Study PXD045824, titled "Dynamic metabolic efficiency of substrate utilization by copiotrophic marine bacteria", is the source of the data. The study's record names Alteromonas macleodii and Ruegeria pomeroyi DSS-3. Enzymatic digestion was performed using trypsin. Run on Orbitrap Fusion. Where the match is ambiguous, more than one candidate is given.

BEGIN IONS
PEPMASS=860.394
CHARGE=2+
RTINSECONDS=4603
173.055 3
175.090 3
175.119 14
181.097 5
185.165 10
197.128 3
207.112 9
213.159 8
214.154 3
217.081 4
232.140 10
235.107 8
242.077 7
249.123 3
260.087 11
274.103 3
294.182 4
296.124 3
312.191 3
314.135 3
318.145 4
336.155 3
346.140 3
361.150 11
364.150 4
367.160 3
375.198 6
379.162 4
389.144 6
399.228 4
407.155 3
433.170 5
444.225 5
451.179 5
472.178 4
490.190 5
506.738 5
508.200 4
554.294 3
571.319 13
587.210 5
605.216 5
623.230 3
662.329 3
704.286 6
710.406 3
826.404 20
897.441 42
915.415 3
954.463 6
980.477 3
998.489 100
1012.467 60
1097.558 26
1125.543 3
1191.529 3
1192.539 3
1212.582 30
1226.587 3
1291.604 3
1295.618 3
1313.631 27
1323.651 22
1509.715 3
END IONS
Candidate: GDSFTDVTAN[Ammonia-loss]GTPVAER
Match confidence: 70%
Competing matches: nothing close
Fragment matches: 175.12 y1+, 375.20 y3+, 571.32 y5+, 826.40 y8+, 897.44 y9+, 998.49 y10+, 1097.56 y11+, 1212.58 y12+, 1313.63 y13+, 173.06 b2+, 260.09 b3+, 407.16 b4+, 508.20 b5+, 623.23 b6+, 554.29 y5-NH3+, 980.48 y10-H2O+, 1295.62 y13-H2O+, 242.08 b3-H2O+, 389.14 b4-H2O+, 490.19 b5-H2O+, 605.22 b6-H2O+, 704.29 b7-H2O+, 379.16 a4+, 197.13 PV internal, 207.11 SF-CO internal, 217.08 TD internal, 235.11 SF internal, 249.12 FT internal, 318.15 SFT-H2O internal, 336.16 SFT internal, 346.14 FTD-H2O internal, 364.15 FTD internal, 451.18 DSFT internal